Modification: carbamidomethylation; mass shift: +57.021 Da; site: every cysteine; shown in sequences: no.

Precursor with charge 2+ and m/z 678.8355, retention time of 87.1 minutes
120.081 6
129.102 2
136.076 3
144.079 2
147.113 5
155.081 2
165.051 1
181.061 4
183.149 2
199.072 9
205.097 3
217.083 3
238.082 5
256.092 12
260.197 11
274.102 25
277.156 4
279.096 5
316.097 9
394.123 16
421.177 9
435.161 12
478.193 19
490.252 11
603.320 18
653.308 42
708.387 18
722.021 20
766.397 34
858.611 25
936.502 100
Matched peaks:
147.113	y1
260.197	y2
490.252	y4
653.308	y5
766.397	y6
936.502	y8
217.083	b2
274.102	b3
421.177	b4
478.193	b5
129.102	y1-H2O
199.072	b2-H2O
256.092	b3-H2O
205.097	internal GF
277.156	internal IY
279.096	internal YD
394.123	internal YDD
120.081	imm. F
136.076	imm. Y
Candidate: (+27.99)-STGFGLIYDDLK (90%)
PTMs: formylation on the N-terminus; Molecular formula: C62H93N13O21; Calculated monoisotopic mass: 1355.6609 Da; Explained intensity: 73%; Bond coverage: 9 of 11; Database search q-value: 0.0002; Taxon: Chlamydomonas reinhardtii; Measured neutral mass: 1355.656 Da; Order taken from the database: S1-T2

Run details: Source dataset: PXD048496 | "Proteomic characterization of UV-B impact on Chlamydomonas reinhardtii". The sample comes from Chlamydomonas reinhardtii. The peptides result from digestion with trypsin. The spectra were recorded on Q Exactive HF.